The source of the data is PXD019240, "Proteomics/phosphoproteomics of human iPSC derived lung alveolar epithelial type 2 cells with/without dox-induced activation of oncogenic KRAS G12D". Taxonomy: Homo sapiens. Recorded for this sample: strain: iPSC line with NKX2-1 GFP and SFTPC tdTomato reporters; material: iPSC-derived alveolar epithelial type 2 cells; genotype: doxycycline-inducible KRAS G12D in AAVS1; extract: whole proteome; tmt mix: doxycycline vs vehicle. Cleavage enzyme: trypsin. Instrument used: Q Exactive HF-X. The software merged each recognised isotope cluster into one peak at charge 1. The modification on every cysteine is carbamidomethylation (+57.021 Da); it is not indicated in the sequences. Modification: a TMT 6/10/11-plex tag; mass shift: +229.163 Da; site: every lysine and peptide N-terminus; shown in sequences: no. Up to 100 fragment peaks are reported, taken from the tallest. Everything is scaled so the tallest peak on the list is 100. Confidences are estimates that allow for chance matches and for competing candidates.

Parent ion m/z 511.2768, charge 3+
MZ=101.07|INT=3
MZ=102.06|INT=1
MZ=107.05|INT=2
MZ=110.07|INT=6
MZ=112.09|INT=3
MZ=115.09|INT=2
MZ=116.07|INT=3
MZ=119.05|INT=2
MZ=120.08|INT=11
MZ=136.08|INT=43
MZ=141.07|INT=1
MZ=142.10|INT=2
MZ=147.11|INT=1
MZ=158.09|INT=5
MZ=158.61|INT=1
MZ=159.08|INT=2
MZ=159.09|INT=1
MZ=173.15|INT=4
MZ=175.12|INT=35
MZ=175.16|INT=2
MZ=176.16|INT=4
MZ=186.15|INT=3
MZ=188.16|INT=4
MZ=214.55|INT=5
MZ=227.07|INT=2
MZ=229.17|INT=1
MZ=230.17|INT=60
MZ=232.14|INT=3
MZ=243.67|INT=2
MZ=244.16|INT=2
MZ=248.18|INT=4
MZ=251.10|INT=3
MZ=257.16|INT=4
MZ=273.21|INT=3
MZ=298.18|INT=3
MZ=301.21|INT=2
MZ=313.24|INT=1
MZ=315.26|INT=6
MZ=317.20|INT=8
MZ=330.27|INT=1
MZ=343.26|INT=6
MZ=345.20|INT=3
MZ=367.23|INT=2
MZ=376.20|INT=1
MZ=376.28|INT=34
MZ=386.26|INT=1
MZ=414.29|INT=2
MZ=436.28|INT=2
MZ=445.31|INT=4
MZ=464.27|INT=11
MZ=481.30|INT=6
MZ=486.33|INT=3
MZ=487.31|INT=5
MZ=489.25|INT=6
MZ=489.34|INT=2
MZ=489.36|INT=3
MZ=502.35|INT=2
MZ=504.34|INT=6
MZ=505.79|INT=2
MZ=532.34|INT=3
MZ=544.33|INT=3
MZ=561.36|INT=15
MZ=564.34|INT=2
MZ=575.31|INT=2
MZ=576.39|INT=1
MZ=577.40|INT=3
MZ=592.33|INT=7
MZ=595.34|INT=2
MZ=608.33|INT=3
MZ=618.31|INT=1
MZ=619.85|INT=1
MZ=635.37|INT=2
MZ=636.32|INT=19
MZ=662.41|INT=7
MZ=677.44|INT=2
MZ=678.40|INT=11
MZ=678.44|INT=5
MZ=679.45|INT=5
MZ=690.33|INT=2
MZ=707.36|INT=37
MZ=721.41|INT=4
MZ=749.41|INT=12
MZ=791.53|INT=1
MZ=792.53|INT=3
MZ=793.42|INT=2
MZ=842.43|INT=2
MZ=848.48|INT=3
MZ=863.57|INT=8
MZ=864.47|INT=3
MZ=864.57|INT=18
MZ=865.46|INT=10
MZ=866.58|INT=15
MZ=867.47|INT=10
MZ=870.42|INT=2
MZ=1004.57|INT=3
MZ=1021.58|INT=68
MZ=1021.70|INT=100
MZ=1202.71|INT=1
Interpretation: SFQDYTGQK 99%
PTMs: only the fixed ones
Elemental formula: C63[13C]8H108N14[15N]2O21
Calculated mass: 1530.8084 Da
Error: +0.1 ppm
Intensity explained: 36%
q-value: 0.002
Measured neutral mass: 1530.809 Da
Residues the ladder does not order: none
Peak assignments:
ion	m/z
cleaved tag	230.17
Imm-Y	136.08
b4	707.36
y1	376.28
y3	561.36
Imm-F	120.08
b2	464.27
b1	317.20
b3	592.33
y4	662.41
y2	504.34
y2-NH3	487.31
Imm-Q	101.07
y2-H2O	486.33
y3-NH3	544.33
a2	436.28
a3	564.34
b4-NH3	690.33
b5	870.42
y2-NH3²⁺	244.16
b3-NH3	575.31
a5	842.43